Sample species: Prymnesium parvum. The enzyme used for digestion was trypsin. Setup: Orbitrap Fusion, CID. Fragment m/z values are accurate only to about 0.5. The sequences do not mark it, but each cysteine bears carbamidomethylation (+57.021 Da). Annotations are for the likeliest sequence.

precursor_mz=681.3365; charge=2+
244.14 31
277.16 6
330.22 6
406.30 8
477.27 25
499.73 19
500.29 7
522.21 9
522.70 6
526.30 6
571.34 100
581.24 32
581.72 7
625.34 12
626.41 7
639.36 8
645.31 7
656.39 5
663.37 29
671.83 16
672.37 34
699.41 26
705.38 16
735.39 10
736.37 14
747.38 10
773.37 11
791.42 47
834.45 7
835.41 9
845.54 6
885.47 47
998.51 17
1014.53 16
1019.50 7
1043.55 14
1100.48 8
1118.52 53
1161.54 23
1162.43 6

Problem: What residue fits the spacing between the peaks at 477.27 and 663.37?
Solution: Observed 186.10, residue mass 186.08, matched to tryptophan (W).

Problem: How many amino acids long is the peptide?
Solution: 11 amino acid residues.

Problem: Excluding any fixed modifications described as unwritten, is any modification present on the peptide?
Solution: No, nothing to report.

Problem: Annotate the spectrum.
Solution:
244.14,y2 +PK
571.34,y5 +PTE
699.41,y6 +Q
885.47,y7 +W
1014.53,y8 +E
1161.54,y9 +F
581.24,y9 2+
477.27,b4
663.37,b5 +W
791.42,b6 +Q
1118.52,b9 +PTE
277.16,y5-H2O 2+
330.22,b3-H2O
645.31,b5-H2O
773.37,b6-H2O
1100.48,b9-H2O
672.37,prec-H2O 2+
1162.43,y9 13C

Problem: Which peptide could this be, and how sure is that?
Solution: VTFEWQPTEPK, 99%

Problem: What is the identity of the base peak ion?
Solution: The ion at m/z 571.34 is y5, corresponding to the last 5 residues (PTEPK), charge 1+.

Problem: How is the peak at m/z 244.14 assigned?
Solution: Assignment for m/z 244.14: y2, i.e. the last 2 residues (PK), charge 1+.

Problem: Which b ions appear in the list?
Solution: b4, b5, b6 and b9.